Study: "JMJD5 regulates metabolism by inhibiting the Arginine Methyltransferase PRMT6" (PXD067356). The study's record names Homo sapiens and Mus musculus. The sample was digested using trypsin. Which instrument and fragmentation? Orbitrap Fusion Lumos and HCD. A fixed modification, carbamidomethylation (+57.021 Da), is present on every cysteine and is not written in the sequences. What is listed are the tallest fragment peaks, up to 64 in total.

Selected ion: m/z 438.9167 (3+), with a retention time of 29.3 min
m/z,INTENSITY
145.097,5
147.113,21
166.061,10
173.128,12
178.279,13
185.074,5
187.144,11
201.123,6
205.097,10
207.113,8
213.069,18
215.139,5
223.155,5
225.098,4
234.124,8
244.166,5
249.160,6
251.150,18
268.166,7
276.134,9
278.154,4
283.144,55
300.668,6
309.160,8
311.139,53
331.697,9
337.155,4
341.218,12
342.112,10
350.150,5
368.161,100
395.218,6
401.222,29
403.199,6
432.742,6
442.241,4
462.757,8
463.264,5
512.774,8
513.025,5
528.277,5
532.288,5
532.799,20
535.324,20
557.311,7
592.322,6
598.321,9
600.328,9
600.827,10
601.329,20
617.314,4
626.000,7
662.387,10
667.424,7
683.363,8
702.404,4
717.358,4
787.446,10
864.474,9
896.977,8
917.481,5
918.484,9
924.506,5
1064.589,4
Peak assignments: y_1 +K (147.11); y_2 +M (278.15); y_7 (864.47); y_7++ (432.74); y_9 +SL (1064.59); y_9++ (532.80); y_10++ +H (601.33); y_10+++ (401.22); b_2 +IH (251.15); y_10-H2O++ (592.32); a_2 (223.16)
Rank 1: IHSLPRSVFMK (prob. 99%)
Modifications: none
Elemental formula: C60H99N17O14S
Precursor mass error: +0.3 ppm
Matched intensity: 19%
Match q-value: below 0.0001
From protein: Little elongation complex subunit 1 (ICE1, Q9Y2F5)
Order taken from the database: S3-L4, P5-F9